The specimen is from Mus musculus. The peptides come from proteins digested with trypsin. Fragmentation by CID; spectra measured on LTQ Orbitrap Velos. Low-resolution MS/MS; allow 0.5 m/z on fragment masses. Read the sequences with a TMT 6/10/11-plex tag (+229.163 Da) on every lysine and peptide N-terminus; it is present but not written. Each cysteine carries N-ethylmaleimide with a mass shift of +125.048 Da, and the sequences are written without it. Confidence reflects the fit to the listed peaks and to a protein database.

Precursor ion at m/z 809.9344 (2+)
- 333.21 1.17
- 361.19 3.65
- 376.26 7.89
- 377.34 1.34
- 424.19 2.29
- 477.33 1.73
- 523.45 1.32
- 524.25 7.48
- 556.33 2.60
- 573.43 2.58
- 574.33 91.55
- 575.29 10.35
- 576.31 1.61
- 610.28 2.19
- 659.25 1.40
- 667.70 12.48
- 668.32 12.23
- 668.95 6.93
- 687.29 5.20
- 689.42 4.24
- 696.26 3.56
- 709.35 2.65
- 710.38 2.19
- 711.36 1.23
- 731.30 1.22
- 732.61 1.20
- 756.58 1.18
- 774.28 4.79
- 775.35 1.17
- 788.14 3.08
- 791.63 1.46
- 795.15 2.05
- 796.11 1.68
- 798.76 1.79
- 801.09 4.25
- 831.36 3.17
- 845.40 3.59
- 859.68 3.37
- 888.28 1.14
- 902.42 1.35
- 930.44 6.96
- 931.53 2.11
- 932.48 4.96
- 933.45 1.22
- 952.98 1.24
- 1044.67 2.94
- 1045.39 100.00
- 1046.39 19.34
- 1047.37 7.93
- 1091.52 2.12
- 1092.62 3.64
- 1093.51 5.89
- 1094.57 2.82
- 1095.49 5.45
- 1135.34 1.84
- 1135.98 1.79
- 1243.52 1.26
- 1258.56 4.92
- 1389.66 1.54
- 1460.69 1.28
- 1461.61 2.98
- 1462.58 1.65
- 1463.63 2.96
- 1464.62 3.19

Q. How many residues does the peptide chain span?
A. It contains 10 residues.

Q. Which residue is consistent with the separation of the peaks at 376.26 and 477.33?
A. A residue mass of 101.05, that of threonine (T), matches the observed gap of 101.07.

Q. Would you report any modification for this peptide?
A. No, there is none to report.

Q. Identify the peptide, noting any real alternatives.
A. MYYSGVDPTK
Confidence: 99%

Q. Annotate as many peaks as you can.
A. 1045.39 is b7, 574.33 is y3, 1046.39 is b7 M+1, 575.29 is y3 M+1, 376.26 is y1, 524.25 is b2, 930.44 is b6, 1095.49 is y8, 687.29 is b3, 932.48 is y7, 1258.56 is y9, 774.28 is b4, 801.09 is parent-H2O 2+, 689.42 is y4, 361.19 is b1, 845.40 is y6, 831.36 is b5, 556.33 is y3-H2O, 931.53 is b6 M+1, 477.33 is y2, 377.34 is y1 M+1, 1243.52 is b9, 933.45 is y7 M+1, 775.35 is b4 M+1, 333.21 is a1